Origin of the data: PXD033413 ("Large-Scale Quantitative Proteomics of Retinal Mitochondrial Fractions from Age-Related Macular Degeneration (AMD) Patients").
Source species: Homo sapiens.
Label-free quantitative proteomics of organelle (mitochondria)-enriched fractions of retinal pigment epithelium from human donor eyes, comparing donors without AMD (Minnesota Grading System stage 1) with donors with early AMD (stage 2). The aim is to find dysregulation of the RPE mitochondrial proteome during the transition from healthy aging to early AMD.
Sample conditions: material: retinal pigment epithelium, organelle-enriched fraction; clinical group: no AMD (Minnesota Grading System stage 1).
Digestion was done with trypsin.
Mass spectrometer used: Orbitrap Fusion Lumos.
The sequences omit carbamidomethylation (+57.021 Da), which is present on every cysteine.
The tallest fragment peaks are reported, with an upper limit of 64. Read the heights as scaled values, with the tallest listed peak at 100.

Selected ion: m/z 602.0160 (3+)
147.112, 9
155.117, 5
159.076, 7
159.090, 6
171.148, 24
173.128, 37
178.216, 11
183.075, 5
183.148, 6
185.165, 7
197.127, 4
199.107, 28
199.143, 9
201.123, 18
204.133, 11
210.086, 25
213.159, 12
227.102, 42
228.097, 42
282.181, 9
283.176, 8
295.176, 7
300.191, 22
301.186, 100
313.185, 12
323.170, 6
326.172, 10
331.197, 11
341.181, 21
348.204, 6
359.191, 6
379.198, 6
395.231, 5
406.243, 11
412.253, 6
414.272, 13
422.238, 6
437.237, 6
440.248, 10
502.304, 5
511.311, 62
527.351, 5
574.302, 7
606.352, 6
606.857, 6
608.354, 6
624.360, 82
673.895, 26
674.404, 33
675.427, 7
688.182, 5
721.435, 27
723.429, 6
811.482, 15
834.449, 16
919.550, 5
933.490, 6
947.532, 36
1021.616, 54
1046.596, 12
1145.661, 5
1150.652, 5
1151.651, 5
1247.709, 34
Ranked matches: {"GTSIVVPEPLHFLLPGK": "99%"}
Theoretical neutral mass: 1803.0295 Da
Precursor mass error: -1.8 ppm
Intensity explained: 76%
Backbone bonds with an ion: 12 of 16
Protein match: Ufm1-specific protease 2 (UFSP2, Q9NUQ7)
Location: 190-206
Measured neutral mass: 1803.026 Da
What each peak is:
301.186 y3
624.360 y11++
511.311 y9++
1021.616 y9
228.097 b3-H2O
227.102 internal PE
173.128 internal SI-CO
1247.709 y11
199.107 internal PE-CO
721.435 internal PLHFLL
673.895 y12++
171.148 internal VV-CO
300.191 internal SIV
341.181 b4-H2O
201.123 internal SI
811.482 y7
414.272 y4
213.159 internal IV
406.243 y7++
331.197 a4
204.133 y2
326.172 internal VPE
440.248 b5-H2O
199.143 internal VV
147.112 y1
282.181 internal SIV-H2O
283.176 y3-H2O
185.165 internal IV-CO
159.076 b2
437.237 internal PEPL
348.204 internal PLH
359.191 b4
723.429 y13++
608.354 internal PLHFL
527.351 y5
1151.651 y10 M+1
1150.652 y10
197.127 internal VP